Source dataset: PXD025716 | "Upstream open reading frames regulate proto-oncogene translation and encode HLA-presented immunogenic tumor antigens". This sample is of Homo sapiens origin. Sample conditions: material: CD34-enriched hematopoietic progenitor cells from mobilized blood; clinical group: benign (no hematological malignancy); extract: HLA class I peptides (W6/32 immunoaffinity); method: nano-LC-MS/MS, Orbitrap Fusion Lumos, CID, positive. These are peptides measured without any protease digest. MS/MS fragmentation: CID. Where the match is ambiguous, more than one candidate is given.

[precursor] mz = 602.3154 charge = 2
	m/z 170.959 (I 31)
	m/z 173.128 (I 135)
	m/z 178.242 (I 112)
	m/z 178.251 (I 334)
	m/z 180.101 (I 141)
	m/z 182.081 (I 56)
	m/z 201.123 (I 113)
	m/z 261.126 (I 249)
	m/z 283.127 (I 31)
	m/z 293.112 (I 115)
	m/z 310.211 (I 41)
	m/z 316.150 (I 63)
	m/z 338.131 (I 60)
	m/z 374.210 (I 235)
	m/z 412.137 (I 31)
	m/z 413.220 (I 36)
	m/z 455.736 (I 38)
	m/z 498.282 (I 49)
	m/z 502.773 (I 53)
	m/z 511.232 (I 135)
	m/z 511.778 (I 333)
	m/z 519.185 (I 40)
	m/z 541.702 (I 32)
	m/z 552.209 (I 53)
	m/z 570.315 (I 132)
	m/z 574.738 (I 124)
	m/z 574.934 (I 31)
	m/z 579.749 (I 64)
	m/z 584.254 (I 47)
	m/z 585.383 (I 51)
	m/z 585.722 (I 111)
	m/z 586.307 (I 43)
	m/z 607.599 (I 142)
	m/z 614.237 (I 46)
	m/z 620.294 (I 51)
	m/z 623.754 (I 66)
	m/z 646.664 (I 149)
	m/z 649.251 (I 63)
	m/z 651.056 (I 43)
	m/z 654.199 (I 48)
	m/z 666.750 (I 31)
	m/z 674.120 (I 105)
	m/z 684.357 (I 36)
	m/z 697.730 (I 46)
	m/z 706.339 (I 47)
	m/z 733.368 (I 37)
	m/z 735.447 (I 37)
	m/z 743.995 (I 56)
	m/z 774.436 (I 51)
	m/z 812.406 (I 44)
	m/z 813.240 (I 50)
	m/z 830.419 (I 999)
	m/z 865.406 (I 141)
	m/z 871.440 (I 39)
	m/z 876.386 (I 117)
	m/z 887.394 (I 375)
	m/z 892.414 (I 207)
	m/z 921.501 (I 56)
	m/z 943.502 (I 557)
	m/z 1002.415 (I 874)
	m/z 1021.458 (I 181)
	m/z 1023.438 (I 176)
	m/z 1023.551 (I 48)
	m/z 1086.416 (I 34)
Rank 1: IM(ox)LPFRFTY, 0.99
Elemental formula: C59H86N12O13S
Calculated monoisotopic mass: 1202.6158 Da
Precursor error: +0.4 ppm
Intensity explained: 36%
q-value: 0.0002
Protein match: FAS-associated factor 2 (FAF2, Q96CS3)
Position in protein: 99-107
Species: Homo sapiens
Ions assigned:
	m/z 170.959 (I 31) [?]
	m/z 173.128 (I 135) [?]
	m/z 178.242 (I 112) [?]
	m/z 178.251 (I 334) [?]
	m/z 180.101 (I 141) [?]
	m/z 182.081 (I 56) [y1]
	m/z 201.123 (I 113) [?]
	m/z 261.126 (I 249) [b2]
	m/z 283.127 (I 31) [y2]
	m/z 293.112 (I 115) [?]
	m/z 310.211 (I 41) [b3-CH4SO]
	m/z 316.150 (I 63) [?]
	m/z 338.131 (I 60) [?]
	m/z 374.210 (I 235) [b3]
	m/z 412.137 (I 31) [?]
	m/z 413.220 (I 36) [?]
	m/z 455.736 (I 38) [?]
	m/z 498.282 (I 49) [?]
	m/z 502.773 (I 53) [b8-H2O 2+]
	m/z 511.232 (I 135) [?]
	m/z 511.778 (I 333) [b8 2+]
	m/z 519.185 (I 40) [?]
	m/z 541.702 (I 32) [?]
	m/z 552.209 (I 53) [?]
	m/z 570.315 (I 132) [parent-CH4SO 2+]
	m/z 574.738 (I 124) [?]
	m/z 574.934 (I 31) [?]
	m/z 579.749 (I 64) [?]
	m/z 584.254 (I 47) [?]
	m/z 585.383 (I 51) [?]
	m/z 585.722 (I 111) [?]
	m/z 586.307 (I 43) [y4]
	m/z 607.599 (I 142) [?]
	m/z 614.237 (I 46) [?]
	m/z 620.294 (I 51) [?]
	m/z 623.754 (I 66) [?]
	m/z 646.664 (I 149) [?]
	m/z 649.251 (I 63) [?]
	m/z 651.056 (I 43) [?]
	m/z 654.199 (I 48) [?]
	m/z 666.750 (I 31) [?]
	m/z 674.120 (I 105) [?]
	m/z 684.357 (I 36) [?]
	m/z 697.730 (I 46) [?]
	m/z 706.339 (I 47) [?]
	m/z 733.368 (I 37) [y5]
	m/z 735.447 (I 37) [?]
	m/z 743.995 (I 56) [?]
	m/z 774.436 (I 51) [b6]
	m/z 812.406 (I 44) [y6-H2O]
	m/z 813.240 (I 50) [?]
	m/z 830.419 (I 999) [y6]
	m/z 865.406 (I 141) [?]
	m/z 871.440 (I 39) [?]
	m/z 876.386 (I 117) [?]
	m/z 887.394 (I 375) [?]
	m/z 892.414 (I 207) [?]
	m/z 921.501 (I 56) [b7]
	m/z 943.502 (I 557) [y7]
	m/z 1002.415 (I 874) [?]
	m/z 1021.458 (I 181) [?]
	m/z 1023.438 (I 176) [?]
	m/z 1023.551 (I 48) [?]
	m/z 1086.416 (I 34) [?]